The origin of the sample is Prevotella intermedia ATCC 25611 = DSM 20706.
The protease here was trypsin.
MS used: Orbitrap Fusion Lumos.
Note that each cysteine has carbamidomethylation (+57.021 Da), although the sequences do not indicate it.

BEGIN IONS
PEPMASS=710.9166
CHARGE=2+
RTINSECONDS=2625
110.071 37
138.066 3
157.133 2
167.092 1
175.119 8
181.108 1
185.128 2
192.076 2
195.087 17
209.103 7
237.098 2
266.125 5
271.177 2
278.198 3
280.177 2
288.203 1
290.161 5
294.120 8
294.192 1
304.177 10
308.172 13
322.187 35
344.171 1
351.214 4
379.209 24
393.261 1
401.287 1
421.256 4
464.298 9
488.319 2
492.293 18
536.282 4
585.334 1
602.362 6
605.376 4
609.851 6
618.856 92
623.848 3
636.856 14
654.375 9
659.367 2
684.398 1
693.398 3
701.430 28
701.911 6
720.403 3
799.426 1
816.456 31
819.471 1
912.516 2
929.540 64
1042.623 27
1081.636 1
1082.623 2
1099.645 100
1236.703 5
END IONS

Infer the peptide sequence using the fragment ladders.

The precursor at m/z 710.9166 with charge 2+ has a neutral mass of 1419.819 Da.

y series, C-terminal end first, starting from the mass of water plus a proton (19.018):
y1 175.119: +156.101 = R
y2 288.203: +113.084 = L/I
y3 401.287: +113.084 = L/I
y4 488.319: +87.032 = S
y5 602.362: +114.043 = N
y6 701.430: +99.068 = V
y7 816.456: +115.026 = D
y8 929.540: +113.084 = L/I
y9 1042.623: +113.083 = L/I
y10 1099.645: +57.022 = G
y11 1236.703: +137.058 = H
Between the last y ion and the whole peptide (MH+): 184.12 = possibly A + L/I

The b ions, taken from the N-terminus, build up from a proton (1.007):
b2 185.128: +184.121 = possibly A + L/I
b3 322.187: +137.059 = H
b4 379.209: +57.022 = G
b5 492.293: +113.084 = L/I
b6 605.376: +113.083 = L/I
b7 720.403: +115.027 = D
b8 819.471: +99.068 = V

The steps fix [gap 184.121]HGLLDVNSLLR, where a mass stands for residues that they leave open. Read L as L or I.

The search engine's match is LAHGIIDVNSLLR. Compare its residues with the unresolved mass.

The gap of 184.121 is LA, calculated 184.121.
Its calculated mass is 1419.820 Da, and the precursor gives 1419.819.

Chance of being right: 0.99
Ions assigned: 1099.645 y10, 618.856 y11^2, 929.540 y8, 110.071 immonium H, 322.187 b3, 816.456 y7, 701.430 y6, 1042.623 y9, 379.209 b4, 492.293 b5, 195.087 int HG, 308.172 int HGI, 304.177 b3-H2O, 654.375 y12^2, 464.298 a5, 175.119 y1, 209.103 int AH, 602.362 y5, 609.851 y11-H2O^2, 701.911 precursor-H2O^2, 1236.703 y11, 266.125 int AHG, 421.256 int HGII, 605.376 b6, 351.214 a4, 720.403 b7, 157.133 a2, 1082.623 y10-NH3, 488.319 y4, 271.177 y2-NH3, 185.128 b2, 912.516 y8-NH3, 181.108 int AH-CO, 684.398 y6-NH3, 401.287 y3, 288.203 y2, 167.092 int HG-CO, 819.471 b8, 585.334 y5-NH3, 294.192 a3, 1081.636 y10-H2O, 799.426 y7-NH3